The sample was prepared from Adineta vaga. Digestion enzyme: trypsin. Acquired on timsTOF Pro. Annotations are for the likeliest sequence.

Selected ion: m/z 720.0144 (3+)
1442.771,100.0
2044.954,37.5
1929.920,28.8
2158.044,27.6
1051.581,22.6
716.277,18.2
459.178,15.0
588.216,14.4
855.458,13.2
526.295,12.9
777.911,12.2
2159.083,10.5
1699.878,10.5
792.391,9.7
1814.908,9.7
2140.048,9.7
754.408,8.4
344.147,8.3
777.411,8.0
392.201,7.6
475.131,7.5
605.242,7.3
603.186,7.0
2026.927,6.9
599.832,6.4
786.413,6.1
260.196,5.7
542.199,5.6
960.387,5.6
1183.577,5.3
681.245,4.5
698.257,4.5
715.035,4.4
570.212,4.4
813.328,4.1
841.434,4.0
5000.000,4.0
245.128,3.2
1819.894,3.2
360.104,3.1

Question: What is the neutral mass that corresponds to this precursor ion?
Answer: 2157.021 Da, obtained as 3 × (m/z − 1.00728).

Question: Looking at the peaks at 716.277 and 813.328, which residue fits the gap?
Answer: The residue matching the gap of 97.051 is proline (P), residue mass 97.053.

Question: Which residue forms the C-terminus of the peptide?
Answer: Lysine [K].

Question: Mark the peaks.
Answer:
245.128,internal PF
260.196,y2+
344.147,b3+
360.104,internal DDE
392.201,internal PFF
459.178,b4+
475.131,internal DDDE
526.295,y9++
570.212,b5-H2O+
588.216,b5+
599.832,y10++
698.257,b6-H2O+
716.277,b6+
754.408,y6+
777.411,y13-NH3++
777.911,y13-NH3++ iso1
813.328,b7+
841.434,y14-H2O++
855.458,y7+
960.387,b8+
1051.581,y9+
1442.771,y12+
1699.878,y14+
1814.908,y15+
1929.920,y16+
2026.927,y17-H2O+
2044.954,y17+
2158.044,parent+

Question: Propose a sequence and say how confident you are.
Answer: LDDDEQPFFPVTHEVELK 99%

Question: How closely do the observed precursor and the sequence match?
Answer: Calculated m/z: 720.0161; error: -2.4 ppm.

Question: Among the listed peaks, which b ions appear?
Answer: b3, b4, b5, b6, b7 and b8.

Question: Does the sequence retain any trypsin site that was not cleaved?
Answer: No site was missed.

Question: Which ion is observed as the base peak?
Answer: The peak at m/z 1442.771 is y12+: the last 12 residues (PFFPVTHEVELK), charge 1+.